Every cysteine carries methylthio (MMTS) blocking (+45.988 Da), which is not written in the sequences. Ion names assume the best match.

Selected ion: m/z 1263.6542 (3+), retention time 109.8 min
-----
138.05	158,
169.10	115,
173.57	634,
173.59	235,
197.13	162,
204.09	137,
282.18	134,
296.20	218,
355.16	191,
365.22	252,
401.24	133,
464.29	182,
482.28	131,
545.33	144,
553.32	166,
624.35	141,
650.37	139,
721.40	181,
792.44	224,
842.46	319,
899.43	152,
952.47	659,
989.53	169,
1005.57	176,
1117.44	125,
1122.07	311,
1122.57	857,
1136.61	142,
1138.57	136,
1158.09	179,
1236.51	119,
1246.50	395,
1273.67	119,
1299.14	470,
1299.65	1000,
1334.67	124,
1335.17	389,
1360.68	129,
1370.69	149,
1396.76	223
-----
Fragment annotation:
mz,ion
1299.65,y24^2+ M+1
1299.14,y24^2+
842.46,y8
1122.07,y20^2+
365.22,int(PAPV)
296.20,int(PVV)
355.16,int(APGE)
464.29,int(PAPVV)
989.53,y9
553.32,int(PVVWA)
545.33,y5
1136.61,y10
624.35,int(PVVWAA)
650.37,int(PAPVVW)
282.18,b3-18
401.24,b4
482.28,int(PVVW)
1360.68,y12
1334.67,y25^2+
1273.67,y11
169.10,b2-18
Candidate peptides: {"VSLTPAPVVWAAPGEAPPELLCLASHFFPAEGLEVK": "highly likely, 90%"}
Precursor mass error: +1.3 ppm
Matched intensity: 47%
Observed mass: 3787.941 Da
Residues the ladder does not order: V1-T4, P5-A11, P13-A16, P17-A24, P29-E31, G32-K36

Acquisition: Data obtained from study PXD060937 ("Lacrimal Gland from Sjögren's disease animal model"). The sample was obtained from Mus musculus. Experimental condition: material: lacrimal gland; strain: BALB/c; health: healthy control; time: 38 weeks of age; extract: urea lysate, S-Trap tryptic digest. Digest: trypsin. Instrument and fragmentation method: Orbitrap Fusion ETD, HCD.